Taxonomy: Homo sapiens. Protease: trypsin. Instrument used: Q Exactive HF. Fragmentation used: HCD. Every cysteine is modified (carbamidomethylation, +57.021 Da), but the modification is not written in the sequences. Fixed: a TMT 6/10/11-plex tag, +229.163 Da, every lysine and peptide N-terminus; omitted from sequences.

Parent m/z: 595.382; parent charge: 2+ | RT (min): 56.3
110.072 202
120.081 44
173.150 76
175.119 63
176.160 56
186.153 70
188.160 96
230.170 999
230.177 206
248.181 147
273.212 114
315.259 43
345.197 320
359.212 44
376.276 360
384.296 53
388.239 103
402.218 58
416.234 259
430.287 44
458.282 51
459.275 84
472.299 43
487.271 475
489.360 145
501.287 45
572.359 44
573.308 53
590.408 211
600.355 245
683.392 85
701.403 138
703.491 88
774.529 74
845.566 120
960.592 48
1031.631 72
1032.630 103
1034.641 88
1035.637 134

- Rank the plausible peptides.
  {"DAAITLK": "firm"}

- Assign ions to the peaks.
  376.276 is y1; 489.360 is y2; 590.408 is y3; 703.491 is y4; 774.529 is y5; 845.566 is y6; 345.197 is b1; 416.234 is b2; 487.271 is b3; 600.355 is b4; 701.403 is b5; 683.392 is b5-H2O; 388.239 is a2; 459.275 is a3; 572.359 is a4; 230.170 is tag ion

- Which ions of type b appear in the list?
  b1, b2, b3, b4 and b5.

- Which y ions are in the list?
  y1, y2, y3, y4, y5 and y6.

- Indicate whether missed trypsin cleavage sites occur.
  It has none.

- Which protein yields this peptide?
  Rho GTPase-activating protein 1 (ARHGAP1, Q07960), residues 405 to 411.